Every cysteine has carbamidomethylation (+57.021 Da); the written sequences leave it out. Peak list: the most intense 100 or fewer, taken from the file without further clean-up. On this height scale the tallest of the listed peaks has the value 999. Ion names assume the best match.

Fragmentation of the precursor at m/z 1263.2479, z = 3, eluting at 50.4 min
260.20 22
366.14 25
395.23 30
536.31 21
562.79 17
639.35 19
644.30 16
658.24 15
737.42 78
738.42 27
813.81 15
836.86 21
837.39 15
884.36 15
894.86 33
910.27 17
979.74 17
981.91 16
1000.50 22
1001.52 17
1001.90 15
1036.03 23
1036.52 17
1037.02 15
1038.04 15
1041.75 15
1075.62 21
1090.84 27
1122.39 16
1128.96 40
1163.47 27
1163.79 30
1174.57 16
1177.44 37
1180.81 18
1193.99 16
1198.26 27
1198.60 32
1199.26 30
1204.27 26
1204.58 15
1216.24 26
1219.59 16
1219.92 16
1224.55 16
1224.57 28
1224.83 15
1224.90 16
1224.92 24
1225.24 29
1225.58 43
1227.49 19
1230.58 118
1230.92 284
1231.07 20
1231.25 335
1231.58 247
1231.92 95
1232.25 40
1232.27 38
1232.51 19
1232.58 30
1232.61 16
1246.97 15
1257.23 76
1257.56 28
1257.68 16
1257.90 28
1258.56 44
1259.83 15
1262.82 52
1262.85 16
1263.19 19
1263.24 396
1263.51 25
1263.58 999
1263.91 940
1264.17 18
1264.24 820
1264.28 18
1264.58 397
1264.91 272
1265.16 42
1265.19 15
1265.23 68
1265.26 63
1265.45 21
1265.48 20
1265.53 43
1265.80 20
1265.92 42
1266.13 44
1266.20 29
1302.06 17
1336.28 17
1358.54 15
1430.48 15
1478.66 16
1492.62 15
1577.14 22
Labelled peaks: y7 737.42, y11 1075.62, y13++ +SD 639.35, y21++ 1000.50, y22++ +A 1036.03, b16++ 894.86, y5-NH3 536.31, b22-NH3++ 1163.47, parent-H3PO4+++ 1230.58, parent-H2O+++ 1257.23, parent+++ 1263.24, y7 isotope 738.42, y22++ isotope 1036.52, y22++ 2nd isotope 1037.02, parent-H3PO4+++ isotope 1230.92, parent-H3PO4+++ 2nd isotope 1231.25, parent-H3PO4+++ 3rd isotope 1231.58, parent-H2O+++ isotope 1257.56, parent-H2O+++ 2nd isotope 1257.90, parent+++ isotope 1263.58, parent+++ 2nd isotope 1263.91, parent+++ 3rd isotope 1264.24
Assignment: T[+79.9663]S[+79.9663]LSSLRSEHSN[+0.9840]GTVAPDSPASPASDGPALPSPAIPR - 0.40; else anything else - 0.60

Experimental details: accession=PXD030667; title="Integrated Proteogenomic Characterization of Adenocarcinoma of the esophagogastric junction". The sample was sourced from Homo sapiens. Digestion was done with trypsin. The data come from autoflex.